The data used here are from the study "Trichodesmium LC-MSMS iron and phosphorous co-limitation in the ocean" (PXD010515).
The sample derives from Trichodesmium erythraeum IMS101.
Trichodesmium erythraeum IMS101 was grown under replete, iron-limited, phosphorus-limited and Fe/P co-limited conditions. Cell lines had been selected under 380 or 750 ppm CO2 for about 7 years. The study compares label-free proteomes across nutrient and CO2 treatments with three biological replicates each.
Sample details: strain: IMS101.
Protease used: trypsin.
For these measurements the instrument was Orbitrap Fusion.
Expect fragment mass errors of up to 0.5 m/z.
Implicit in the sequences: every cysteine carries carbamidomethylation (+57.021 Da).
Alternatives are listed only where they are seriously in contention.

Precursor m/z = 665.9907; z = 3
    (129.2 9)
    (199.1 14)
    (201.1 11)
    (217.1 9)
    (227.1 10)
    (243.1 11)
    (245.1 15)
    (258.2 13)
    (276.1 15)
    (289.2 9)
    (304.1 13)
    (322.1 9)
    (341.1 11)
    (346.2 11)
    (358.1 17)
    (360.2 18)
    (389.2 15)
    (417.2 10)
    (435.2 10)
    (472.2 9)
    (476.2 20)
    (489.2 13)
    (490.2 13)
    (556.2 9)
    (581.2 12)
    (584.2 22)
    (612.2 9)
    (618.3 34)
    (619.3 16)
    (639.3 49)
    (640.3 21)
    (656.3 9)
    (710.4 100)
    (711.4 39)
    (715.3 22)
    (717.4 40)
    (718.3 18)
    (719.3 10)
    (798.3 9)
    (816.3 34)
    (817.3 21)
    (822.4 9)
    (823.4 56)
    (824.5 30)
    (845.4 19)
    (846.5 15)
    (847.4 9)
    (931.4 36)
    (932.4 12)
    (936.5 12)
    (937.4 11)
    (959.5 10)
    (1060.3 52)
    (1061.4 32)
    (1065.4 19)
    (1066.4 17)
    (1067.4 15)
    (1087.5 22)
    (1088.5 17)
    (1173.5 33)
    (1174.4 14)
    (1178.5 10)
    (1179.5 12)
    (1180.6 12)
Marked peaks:
m/z 258.2: y2-H2O
m/z 276.1: y2
m/z 341.1: b3-NH3
m/z 358.1: b3
m/z 389.2: y3
m/z 476.2: y4
m/z 584.2: b5
m/z 639.3: y5
m/z 640.3: y5+i
m/z 710.4: y6
m/z 711.4: y6+i
m/z 715.3: b6
m/z 798.3: b7-H2O
m/z 816.3: b7
m/z 817.3: b7+i
m/z 823.4: y7
m/z 824.5: y7+i
m/z 931.4: b8
m/z 932.4: b8+i
m/z 936.5: y8
m/z 1060.3: b9
m/z 1061.4: b9+i
m/z 1065.4: y9
m/z 1173.5: b10
m/z 1174.4: b10+i
Interpretation: KDNPEMTDELLAYSLEK
Posterior probability: 99%
Modifications: none
Theoretical neutral mass: 1994.9507 Da
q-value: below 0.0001
Protein: Putative secreted protein (Tery_0706, Q118D4)
Protein positions: 268-284
Protein's organism: Trichodesmium erythraeum
Order not fixed by the main ion series: K1-N3, P4-E5, E16-K17